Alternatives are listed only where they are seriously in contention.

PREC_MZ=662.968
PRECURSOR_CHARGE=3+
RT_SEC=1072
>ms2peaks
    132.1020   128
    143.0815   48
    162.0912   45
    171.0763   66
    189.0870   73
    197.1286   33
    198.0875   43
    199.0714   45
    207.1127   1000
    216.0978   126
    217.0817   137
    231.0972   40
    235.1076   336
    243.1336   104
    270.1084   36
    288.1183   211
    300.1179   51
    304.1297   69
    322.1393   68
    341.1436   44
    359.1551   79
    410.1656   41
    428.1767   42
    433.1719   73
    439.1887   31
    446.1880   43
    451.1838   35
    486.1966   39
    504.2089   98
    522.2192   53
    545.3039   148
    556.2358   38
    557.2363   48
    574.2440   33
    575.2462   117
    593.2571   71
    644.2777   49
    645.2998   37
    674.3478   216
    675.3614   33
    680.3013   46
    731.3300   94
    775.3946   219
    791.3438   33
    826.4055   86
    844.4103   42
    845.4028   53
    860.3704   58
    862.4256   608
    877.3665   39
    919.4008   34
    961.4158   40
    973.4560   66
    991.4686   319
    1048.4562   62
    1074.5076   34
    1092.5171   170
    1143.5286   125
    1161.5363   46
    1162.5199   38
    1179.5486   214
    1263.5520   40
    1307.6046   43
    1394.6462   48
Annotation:
  132.1020 y1
  545.3039 y4
  674.3478 y5
  775.3946 y6
  862.4256 y7
  991.4686 y8
  1092.5171 y9
  1179.5486 y10
  1307.6046 y11
  1394.6462 y12
  235.1076 b2
  322.1393 b3
  451.1838 b4
  522.2192 b5
  593.2571 b6
  243.1336 y2-18
  844.4103 y7-18
  845.4028 y7-17
  973.4560 y8-18
  1074.5076 y9-18
  1161.5363 y10-18
  1162.5199 y10-17
  645.2998 y11-18^2
  304.1297 b3-18
  433.1719 b4-18
  504.2089 b5-18
  575.2462 b6-18
  877.3665 b9-18
  791.3438 b15-17^2
  919.4008 b17-18^2
  207.1127 a2
  143.0815 internal AA
  171.0763 internal ST-18
  189.0870 internal ST
  198.0875 internal SQ-18
  199.0714 internal SE-18
  216.0978 internal SQ
  217.0817 internal SE
  231.0972 internal TE
  270.1084 internal SEA-18
  288.1183 internal SEA
  359.1551 internal SEAA
  446.1880 internal QSTE
Interpretation: SFSEAASQSTESTERQEL (prob. 0.99)
Modifications: none; Formula: C80H127N23O36; Theoretical neutral mass: 1985.8814 Da; Intensity explained: 84%; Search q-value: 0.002; Protein: ADAMTS-like protein 2 (Adamtsl2, Q7TSK7); Species: Mus musculus; Order taken from the database: S1-F2, R15-E17

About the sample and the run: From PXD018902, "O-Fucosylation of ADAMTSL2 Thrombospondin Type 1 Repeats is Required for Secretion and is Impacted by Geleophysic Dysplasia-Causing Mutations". The sample was prepared from Mus musculus. Conditions of this sample: strain: HEK293T (expression host); material: purified recombinant ADAMTSL2-Myc-6xHis protein. The proteins underwent chymotrypsin digestion. Spectra were recorded on Q Exactive using HCD fragmentation.